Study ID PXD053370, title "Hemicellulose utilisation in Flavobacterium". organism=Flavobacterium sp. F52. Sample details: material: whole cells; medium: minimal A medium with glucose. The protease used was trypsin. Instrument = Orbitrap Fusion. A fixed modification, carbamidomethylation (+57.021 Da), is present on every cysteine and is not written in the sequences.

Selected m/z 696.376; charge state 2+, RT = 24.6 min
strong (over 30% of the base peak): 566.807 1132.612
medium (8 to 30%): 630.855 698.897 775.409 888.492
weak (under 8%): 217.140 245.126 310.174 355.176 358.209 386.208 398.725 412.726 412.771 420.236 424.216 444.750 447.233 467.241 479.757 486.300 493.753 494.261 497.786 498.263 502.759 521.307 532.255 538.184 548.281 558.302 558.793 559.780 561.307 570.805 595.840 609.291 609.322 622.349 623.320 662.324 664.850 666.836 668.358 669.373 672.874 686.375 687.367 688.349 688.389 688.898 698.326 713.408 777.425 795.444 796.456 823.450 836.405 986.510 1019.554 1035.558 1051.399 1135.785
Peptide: MKPFILNTHYK
Certainty: confident, 99%
Mods: none
Calculated mass: 1390.7431 Da
Explained intensity: 74%
Bond coverage: 10 of 10
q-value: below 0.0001
Order not shown by the fragments: none
Fragment ions: 245.126 is int PF | 310.174 is y2 | 358.209 is int PFI | 444.750 is y7 2+ | 447.233 is y3 | 548.281 is y4 | 558.302 is y9-NH3 2+ | 566.807 is y9 2+ | 622.349 is y10-NH3 2+ | 623.320 is b10 2+ | 630.855 is y10 2+ | 662.324 is y5 | 687.367 is parent-H2O 2+ | 713.408 is b6-NH3 | 775.409 is y6 | 888.492 is y7 | 1035.558 is y8 | 1132.612 is y9